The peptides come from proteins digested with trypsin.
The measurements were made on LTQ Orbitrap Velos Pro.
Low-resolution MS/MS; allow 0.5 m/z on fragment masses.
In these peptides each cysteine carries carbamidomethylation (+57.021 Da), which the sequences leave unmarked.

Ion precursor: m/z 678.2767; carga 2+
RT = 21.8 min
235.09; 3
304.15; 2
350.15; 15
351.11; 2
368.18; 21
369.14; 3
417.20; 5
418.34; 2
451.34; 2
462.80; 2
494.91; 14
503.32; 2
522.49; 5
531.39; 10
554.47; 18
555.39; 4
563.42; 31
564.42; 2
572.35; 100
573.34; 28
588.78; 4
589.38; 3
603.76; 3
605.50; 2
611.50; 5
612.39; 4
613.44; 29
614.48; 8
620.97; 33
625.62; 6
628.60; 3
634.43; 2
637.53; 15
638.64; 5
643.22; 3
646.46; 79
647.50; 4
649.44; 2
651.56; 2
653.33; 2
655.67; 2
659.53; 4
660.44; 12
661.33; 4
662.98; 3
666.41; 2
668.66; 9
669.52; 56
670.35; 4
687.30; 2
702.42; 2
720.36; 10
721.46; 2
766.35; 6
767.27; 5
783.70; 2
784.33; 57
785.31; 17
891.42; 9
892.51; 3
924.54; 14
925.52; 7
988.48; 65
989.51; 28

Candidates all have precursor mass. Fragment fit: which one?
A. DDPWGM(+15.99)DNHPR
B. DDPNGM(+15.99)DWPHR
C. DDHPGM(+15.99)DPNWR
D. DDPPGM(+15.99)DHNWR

Answer C: DDHPGM(+15.99)DPNWR. The number of matched b and y ions is 4 for A, 3 for B, 12 for C and 3 for D.

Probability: 99%
What each peak is:
y_4 572.35
y_7 891.42
y_8 988.48
y_8++ 494.91
y_9++ 563.42
y_10++ 620.97
b_3 368.18
b_7 784.33
b_3-H2O 350.15
b_7-H2O 766.35
y_9-H2O++ or y_4-H2O 554.47
parent-H2O++ 669.52
b_3-H2O 13C 351.11
b_3 13C 369.14
y_4 13C 573.34
b_7 13C 785.31
y_7 13C 892.51
y_8 13C 989.51